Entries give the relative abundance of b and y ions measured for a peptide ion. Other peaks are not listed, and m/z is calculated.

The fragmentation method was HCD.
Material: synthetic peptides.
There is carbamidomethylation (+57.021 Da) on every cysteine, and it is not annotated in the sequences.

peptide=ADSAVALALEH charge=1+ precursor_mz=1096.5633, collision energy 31
156.077 / 95 y1
285.119 / 48 y2
345.140 / 39 b4
398.203 / 72 y3
444.209 / 67 b5
469.241 / 100 y4
515.246 / 79 b6
582.325 / 44 y5
628.330 / 88 b7
653.362 / 52 y6
699.367 / 75 b8
752.430 / 11 y7
910.499 / 11 y9

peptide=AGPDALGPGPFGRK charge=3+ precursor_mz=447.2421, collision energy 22
129.066 / 16 b2
302.682 / 16 y5^2
341.146 / 5 b4
379.719 / 16 y7^2
408.230 / 58 y8^2
464.772 / 42 y9^2
500.290 / 47 y10^2
557.804 / 63 y11^2
604.357 / 11 y5
606.330 / 100 y12^2
634.841 / 53 y13^2

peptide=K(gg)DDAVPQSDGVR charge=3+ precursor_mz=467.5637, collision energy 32
175.119 / 23 y1
331.167 / 4 y6^2
331.209 / 52 y3
358.172 / 20 b2
370.682 / 8 b6^2
379.693 / 96 y7^2
446.236 / 18 y4
473.199 / 12 b3
522.259 / 3 y10^2
533.268 / 100 y5
544.236 / 70 b4
643.305 / 70 b5
661.326 / 63 y6
740.357 / 9 b6
758.379 / 81 y7

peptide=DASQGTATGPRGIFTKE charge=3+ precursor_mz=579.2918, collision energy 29
148.060 / 13 y1
187.071 / 29 b2
274.103 / 9 b3
276.155 / 13 y2
377.203 / 7 y3
402.162 / 1 b4
474.269 / 1 y8^2
502.780 / 6 y9^2
524.271 / 4 y4
553.304 / 9 y10^2
588.822 / 12 y11^2
639.346 / 14 y12^2
667.857 / 100 y13^2
731.886 / 18 y14^2
775.402 / 35 y15^2
947.531 / 1 y8
1004.552 / 3 y9
1105.600 / 2 y10

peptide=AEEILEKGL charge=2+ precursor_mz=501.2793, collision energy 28
132.102 / 5 y1
189.123 / 8 y2
201.087 / 100 b2
280.176 / 8 y5^2
317.218 / 39 y3
330.130 / 59 b3
336.718 / 3 y6^2
401.239 / 2 y7^2
443.214 / 15 b4
446.261 / 40 y4
465.761 / 2 y8^2
556.298 / 3 b5
559.345 / 66 y5
672.429 / 35 y6
685.340 / 2 b6
801.472 / 50 y7
870.457 / 4 b8
930.514 / 2 y8

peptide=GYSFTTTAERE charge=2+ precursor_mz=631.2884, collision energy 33
148.060 / 2 y1
221.092 / 61 b2
304.162 / 18 y2
308.124 / 41 b3
433.204 / 13 y3
455.193 / 1 b4
504.241 / 29 y4
556.240 / 3 b5
605.289 / 46 y5
706.337 / 72 y6
807.384 / 100 y7
954.453 / 33 y8
1041.485 / 49 y9

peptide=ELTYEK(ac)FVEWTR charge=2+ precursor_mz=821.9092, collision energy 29
175.119 / 10 y1
243.134 / 23 b2
276.167 / 26 y2
344.182 / 16 b3
462.246 / 45 y3
504.269 / 5 y7^2
507.245 / 2 b4
568.790 / 4 y8^2
591.289 / 67 y4
636.288 / 5 b5
650.322 / 11 y9^2
690.357 / 58 y5
700.846 / 4 y10^2
806.393 / 4 b6
837.425 / 100 y6
953.461 / 4 b7
1007.531 / 85 y7
1136.573 / 78 y8
1299.637 / 49 y9
1400.684 / 30 y10

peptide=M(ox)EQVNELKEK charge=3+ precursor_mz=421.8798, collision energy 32
147.113 / 51 y1
259.171 / 42 y4^2
276.155 / 70 y2
277.085 / 27 b2
380.714 / 38 y6^2
404.250 / 100 y3
405.144 / 52 b3
430.248 / 24 y7^2
494.277 / 5 y8^2
504.212 / 11 b4
517.334 / 76 y4
618.255 / 3 b5
646.377 / 51 y5
747.298 / 4 b6
760.420 / 68 y6
859.488 / 23 y7